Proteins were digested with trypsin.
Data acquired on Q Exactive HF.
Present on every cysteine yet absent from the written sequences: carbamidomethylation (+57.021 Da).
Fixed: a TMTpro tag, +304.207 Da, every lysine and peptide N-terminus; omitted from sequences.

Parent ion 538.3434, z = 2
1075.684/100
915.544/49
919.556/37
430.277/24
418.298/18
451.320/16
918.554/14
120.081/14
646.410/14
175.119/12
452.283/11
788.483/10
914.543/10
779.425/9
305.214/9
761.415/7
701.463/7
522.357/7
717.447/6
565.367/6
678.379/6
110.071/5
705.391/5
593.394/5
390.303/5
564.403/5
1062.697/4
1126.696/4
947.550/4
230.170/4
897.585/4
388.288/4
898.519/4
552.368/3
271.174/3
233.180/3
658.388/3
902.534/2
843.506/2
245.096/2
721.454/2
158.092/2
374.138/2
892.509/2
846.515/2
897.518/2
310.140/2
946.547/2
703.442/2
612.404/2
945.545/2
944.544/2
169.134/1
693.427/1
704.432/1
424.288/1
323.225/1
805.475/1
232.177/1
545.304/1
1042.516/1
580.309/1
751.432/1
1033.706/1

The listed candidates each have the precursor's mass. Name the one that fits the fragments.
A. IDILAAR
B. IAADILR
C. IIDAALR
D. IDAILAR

Answer: C
Match counts for b and y ions: 5 for A, 4 for B, 8 for C and 4 for D.

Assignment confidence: confident
Interpreted peaks: 1075.684 p, 430.277 y4, 418.298 b1, 646.410 b3, 175.119 y1, 788.483 b5, 305.214 tag ion, 717.447 b4, 390.303 a1, 271.174 y2-NH3, 658.388 y6, 158.092 y1-NH3, 545.304 y5